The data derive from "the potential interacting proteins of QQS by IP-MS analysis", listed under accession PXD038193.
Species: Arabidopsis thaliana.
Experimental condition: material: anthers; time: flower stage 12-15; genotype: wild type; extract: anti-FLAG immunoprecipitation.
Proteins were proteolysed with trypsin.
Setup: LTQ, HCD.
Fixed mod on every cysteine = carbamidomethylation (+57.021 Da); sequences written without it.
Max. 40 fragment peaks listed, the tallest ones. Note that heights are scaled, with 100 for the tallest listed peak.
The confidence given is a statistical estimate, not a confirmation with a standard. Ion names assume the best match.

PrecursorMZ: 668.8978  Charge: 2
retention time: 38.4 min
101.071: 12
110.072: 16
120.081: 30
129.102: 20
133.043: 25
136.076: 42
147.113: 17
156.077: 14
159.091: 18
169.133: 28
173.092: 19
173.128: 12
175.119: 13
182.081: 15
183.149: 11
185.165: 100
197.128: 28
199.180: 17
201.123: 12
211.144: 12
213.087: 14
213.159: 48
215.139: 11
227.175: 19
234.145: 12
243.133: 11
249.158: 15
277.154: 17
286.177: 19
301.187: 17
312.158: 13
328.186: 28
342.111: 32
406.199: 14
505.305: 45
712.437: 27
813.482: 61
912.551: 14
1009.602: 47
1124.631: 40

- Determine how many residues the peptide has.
  Its length is 13 residues.

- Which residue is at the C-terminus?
  Lysine (K).

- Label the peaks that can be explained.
  147.113 (y_1); 301.187 (y_3); 712.437 (y_7); 813.482 (y_8); 912.551 (y_9); 1009.602 (y_10); 505.305 (y_10^2+); 1124.631 (y_11); 213.159 (b_2); 328.186 (b_3); 129.102 (y_1-H2O); 185.165 (a_2); 169.133 (internal PV-CO); 173.128 (internal VT-CO); 197.128 (internal PV); 199.180 (internal IL-CO); 201.123 (internal VT); 213.087 (internal DP); 227.175 (internal IL); 312.158 (internal VDP); 101.071 (Imm-Q)

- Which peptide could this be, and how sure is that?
  #1 IVDPVTGQILGPK | secure, 99%